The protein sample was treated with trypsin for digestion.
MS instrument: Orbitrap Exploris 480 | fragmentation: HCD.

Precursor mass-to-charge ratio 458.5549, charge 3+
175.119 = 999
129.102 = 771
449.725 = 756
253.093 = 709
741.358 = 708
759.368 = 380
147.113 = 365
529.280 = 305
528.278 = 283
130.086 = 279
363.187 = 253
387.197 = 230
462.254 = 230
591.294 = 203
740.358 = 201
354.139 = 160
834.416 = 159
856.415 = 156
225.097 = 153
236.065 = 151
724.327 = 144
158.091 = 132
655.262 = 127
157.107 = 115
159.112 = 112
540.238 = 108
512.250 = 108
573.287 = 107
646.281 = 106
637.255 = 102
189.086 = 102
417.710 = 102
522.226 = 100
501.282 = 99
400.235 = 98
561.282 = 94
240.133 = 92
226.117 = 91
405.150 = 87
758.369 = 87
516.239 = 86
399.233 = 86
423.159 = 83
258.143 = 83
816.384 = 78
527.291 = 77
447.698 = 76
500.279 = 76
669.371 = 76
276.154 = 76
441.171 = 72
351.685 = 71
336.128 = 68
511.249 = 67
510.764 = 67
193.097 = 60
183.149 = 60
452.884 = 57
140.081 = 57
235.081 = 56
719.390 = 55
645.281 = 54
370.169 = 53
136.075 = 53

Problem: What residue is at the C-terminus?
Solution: That is lysine (K).

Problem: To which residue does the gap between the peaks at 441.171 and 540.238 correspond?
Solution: Observed difference: 99.067. Matching residue: valine (V). Residue mass: 99.068.

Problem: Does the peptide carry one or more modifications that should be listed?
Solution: No reportable modification.

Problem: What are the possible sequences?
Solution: DHTSVDKEVSEK - 99%

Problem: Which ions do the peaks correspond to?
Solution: y1-H2O (129.102), y1-NH3 (130.086), y1 (147.113), a2 (225.097), b2-H2O (235.081), b2 (253.093), y2-H2O (258.143), y2 (276.154), b3-H2O (336.128), y6-NH3++ (351.685), b3 (354.139), y3 (363.187), y7++ (417.710), b4-H2O (423.159), b4 (441.171), b8-H2O++ (447.698), parent-NH3+++ (452.884), y4 (462.254), y9++ (510.764), b5-H2O (522.226), b5 (540.238), y10++ (561.282), y5-H2O (573.287), y5 (591.294), b6-H2O (637.255), b6 (655.262), y6 (719.390), y7 (834.416)
Probable second peptide in the scan: RLEEPDR (2+), giving y1 (175.119), y3 (387.197), b3 (399.233), y4 (516.239), b4 (528.278), y5 (645.281), b6 (740.358), y6 (758.369)